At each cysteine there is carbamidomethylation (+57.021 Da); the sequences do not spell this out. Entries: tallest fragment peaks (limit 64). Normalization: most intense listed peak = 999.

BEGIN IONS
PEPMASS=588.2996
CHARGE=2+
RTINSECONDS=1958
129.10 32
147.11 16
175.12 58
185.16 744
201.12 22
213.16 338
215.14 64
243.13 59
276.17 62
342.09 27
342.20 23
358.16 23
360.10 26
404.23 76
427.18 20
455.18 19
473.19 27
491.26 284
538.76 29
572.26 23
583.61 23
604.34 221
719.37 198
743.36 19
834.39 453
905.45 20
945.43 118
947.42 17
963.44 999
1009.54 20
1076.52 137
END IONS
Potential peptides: {"VLEDDLSQTR": "99%"}
Share of listed intensity explained: 96%
Measured neutral mass: 1174.585 Da
Stretches of unproven order: none
Assignments:
175.12: y1
276.17: y2
404.23: y3
491.26: y4
604.34: y5
719.37: y6
834.39: y7
963.44: y8
1076.52: y9
538.76: y9++
213.16: b2
342.20: b3
572.26: b5
945.43: y8-H2O
185.16: a2
201.12: internal LS
215.14: internal LE-CO
243.13: internal LE
342.09: internal EDD-H2O
358.16: internal LED
360.10: internal EDD
473.19: internal LEDD

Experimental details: Organism(s): Homo sapiens. Fragmentation was carried out by HCD.